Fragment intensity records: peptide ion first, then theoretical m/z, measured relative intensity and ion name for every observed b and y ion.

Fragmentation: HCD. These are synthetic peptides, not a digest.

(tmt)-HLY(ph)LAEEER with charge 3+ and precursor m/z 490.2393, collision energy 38
175.119=27 <y1>; 184.118=6 <b1++>
240.660=7 <b2++>; 304.162=27 <y2>
362.175=100 <b3++>; 367.229=89 <b1>
418.717=11 <b4++>; 433.204=18 <y3>
454.236=3 <b5++>; 480.313=56 <b2>
562.247=27 <y4>; 633.284=48 <y5>
723.343=22 <b3>; 746.368=26 <y6>
836.427=4 <b4>; 907.464=2 <b5>
989.398=10 <y7>; 1102.482=1 <y8>

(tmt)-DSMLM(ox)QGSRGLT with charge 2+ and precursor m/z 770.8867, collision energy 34
120.066=7 <y1>; 233.150=5 <y2>
290.171=1 <y3>; 345.197=100 <b1>
432.229=47 <b2>; 446.272=11 <y4>
533.304=4 <y5>; 563.270=67 <b3>
590.326=16 <y6>; 626.305=8 <b9++>
654.816=3 <b10++>; 676.354=72 <b4>
711.358=8 <b11++>; 718.384=17 <y7>
823.389=9 <b5>; 865.420=2 <y8>
951.448=3 <b6>; 978.504=2 <y9>
1196.576=4 <y11>

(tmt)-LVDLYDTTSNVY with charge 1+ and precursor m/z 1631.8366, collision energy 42
343.254=41 <b1>; 442.323=17 <b2>
557.350=100 <b3>; 670.434=11 <b4>
833.497=4 <b5>; 948.524=13 <b6>
1049.572=1 <b7>

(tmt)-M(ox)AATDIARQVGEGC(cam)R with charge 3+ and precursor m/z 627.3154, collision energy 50
175.119=100 <y1>; 335.150=8 <y2>
377.206=10 <b1>; 392.171=67 <y3>
448.243=11 <b2>; 481.235=5 <y8++>
516.754=6 <y9++>; 519.280=6 <b3>
521.214=10 <y4>; 573.296=35 <y10++>
578.235=60 <y5>; 630.809=13 <y11++>
677.304=36 <y6>; 681.333=5 <y12++>
716.852=3 <y13++>; 735.354=13 <b5>
752.370=8 <y14++>; 805.362=35 <y7>

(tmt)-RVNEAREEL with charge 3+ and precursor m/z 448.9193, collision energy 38
132.102=93 <y1>; 193.639=54 <b1++>
300.195=24 <b3++>; 364.716=63 <b4++>
400.235=78 <b5++>; 478.285=7 <b6++>
485.340=15 <b2>; 546.288=32 <y4>
617.325=100 <y5>; 746.368=44 <y6>
860.411=32 <y7>; 959.479=24 <y8>

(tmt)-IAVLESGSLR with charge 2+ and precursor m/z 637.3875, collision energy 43
175.119=100 <y1>; 288.203=12 <y2>
343.254=68 <b1>; 375.235=4 <y3>
414.291=87 <b2>; 432.257=10 <y4>
513.360=89 <b3>; 519.289=62 <y5>
626.444=52 <b4>; 648.331=11 <y6>
755.486=33 <b5>; 761.415=22 <y7>
842.518=11 <b6>; 860.484=17 <y8>
899.540=11 <b7>; 931.521=49 <y9>
986.572=11 <b8>

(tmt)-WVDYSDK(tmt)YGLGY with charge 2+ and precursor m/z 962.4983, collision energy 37
182.081=2 <y1>; 239.103=3 <y2>
416.250=65 <b1>; 515.318=30 <b2>
630.345=100 <b3>; 676.866=23 <b7++>
758.398=15 <b8++>; 786.909=32 <b9++>
793.408=19 <b4>; 843.451=11 <b10++>
871.961=10 <b11++>; 880.440=15 <b5>
929.529=52 <y6>; 995.467=68 <b6>
1044.556=9 <y7>; 1131.588=16 <y8>
1294.652=28 <y9>; 1409.679=15 <y10>
1508.747=17 <y11>

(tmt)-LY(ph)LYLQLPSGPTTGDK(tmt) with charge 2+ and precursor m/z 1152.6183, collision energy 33
343.254=16 <b1>; 376.276=54 <y1>
491.303=4 <y2>; 544.793=1 <y9++>
548.324=14 <y3>; 586.284=17 <b2>
649.372=8 <y4>; 699.368=20 <b3>
750.419=1 <y5>; 847.472=12 <y6>
862.431=27 <b4>; 904.494=14 <y7>
975.515=25 <b5>; 991.526=8 <y8>
1088.578=100 <y9>; 1103.574=54 <b6>
1201.663=19 <y10>; 1216.658=39 <b7>
1313.711=3 <b8>; 1329.721=7 <y11>
1400.743=1 <b9>; 1442.805=5 <y12>
1605.869=3 <y13>; 1718.953=1 <y14>
1928.961=1 <b15>

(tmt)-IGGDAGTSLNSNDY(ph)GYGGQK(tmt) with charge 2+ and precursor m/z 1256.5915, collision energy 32
343.254=32 <b1>; 376.276=52 <y1>
400.276=11 <b2>; 457.297=5 <b3>
504.334=11 <y2>; 561.356=16 <y3>
572.324=100 <b4>; 618.377=34 <y4>
643.361=22 <b5>; 700.383=10 <b6>
781.441=14 <y5>; 801.430=18 <b7>
838.462=20 <y6>; 888.462=15 <b8>
1001.547=27 <b9>; 1081.492=45 <y7>
1115.589=16 <b10>; 1196.519=10 <y8>
1202.621=7 <b11>; 1310.562=7 <y9>
1316.664=11 <b12>; 1397.594=13 <y10>
1431.691=29 <b13>; 1511.636=14 <y11>
1624.721=6 <y12>; 1674.721=4 <b14>
1711.753=6 <y13>; 1869.822=6 <y15>

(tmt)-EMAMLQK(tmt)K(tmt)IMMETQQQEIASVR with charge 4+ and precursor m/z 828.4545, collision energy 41
175.119=100 <y1>; 274.187=7 <y2>
359.213=46 <b1>; 361.219=17 <y3>
432.257=37 <y4>; 490.253=20 <b2>
545.341=54 <y5>; 550.001=30 <b8+++>
561.290=39 <b3>; 587.696=25 <b9+++>
631.376=37 <b10+++>; 645.869=15 <b7++>
674.383=43 <y6>; 675.056=19 <b11+++>
692.331=41 <b4>; 718.070=28 <b12+++>
794.439=34 <b14+++>; 802.442=48 <y7>
805.415=27 <b5>; 824.498=26 <b8++>
837.125=17 <b15+++>; 879.812=9 <b16+++>
930.500=42 <y8>; 933.474=24 <b6>
946.561=9 <b10++>; 1012.081=15 <b11++>
1046.233=8 <b21+++>; 1058.559=23 <y9>
1076.602=12 <b12++>; 1159.607=22 <y10>
1288.649=16 <y11>; 1419.690=15 <y12>
1550.730=10 <y13>; 1663.814=10 <y14>

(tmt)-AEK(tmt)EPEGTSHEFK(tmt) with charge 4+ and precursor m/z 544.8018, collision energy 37
301.207=9 <b1>; 376.276=44 <y1>
394.258=6 <b3++>; 395.226=26 <y4++>
430.250=4 <b2>; 438.742=6 <y5++>
458.779=46 <b4++>; 507.305=5 <b5++>
508.940=17 <b10+++>; 517.777=6 <y7++>
523.344=100 <y2>; 551.954=26 <b11+++>
571.827=27 <b6++>; 600.337=27 <b7++>
600.977=4 <b12+++>; 626.000=2 <y12+++>
630.825=8 <y9++>; 650.861=45 <b8++>
652.387=83 <y3>; 694.377=92 <b9++>
762.907=7 <b10++>; 789.446=10 <y4>
827.428=5 <b11++>; 876.478=4 <y5>

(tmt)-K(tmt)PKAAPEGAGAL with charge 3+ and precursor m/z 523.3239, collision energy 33
132.102=22 <y1>; 203.139=11 <y2>
260.160=4 <y3>; 331.198=1 <y4>
406.792=5 <b3++>; 442.310=8 <b4++>
477.829=55 <b5++>; 526.355=4 <b6++>
590.876=19 <b7++>; 614.314=6 <y7>
619.387=22 <b8++>; 654.906=30 <b9++>
683.416=100 <b10++>; 718.935=41 <b11++>
954.650=1 <b5>

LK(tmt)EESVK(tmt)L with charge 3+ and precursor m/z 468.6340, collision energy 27
132.102=7 <y1>; 236.178=6 <b2++>
245.184=1 <y2++>; 300.700=14 <b3++>
365.221=22 <b4++>; 408.737=13 <b5++>
458.271=4 <b6++>; 467.276=2 <y6++>
471.349=64 <b2>; 489.360=100 <y2>
588.428=27 <y3>; 600.392=30 <b3>
636.900=9 <b7++>; 645.905=13 <y7++>
675.460=58 <y4>; 729.434=10 <b4>
804.503=7 <y5>; 816.466=11 <b5>
933.545=2 <y6>

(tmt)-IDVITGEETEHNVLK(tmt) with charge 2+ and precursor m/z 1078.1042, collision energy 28
376.276=100 <y1>; 458.281=100 <b2>
489.360=50 <y2>; 557.350=50 <b3>
670.434=100 <b4>; 839.530=50 <y5>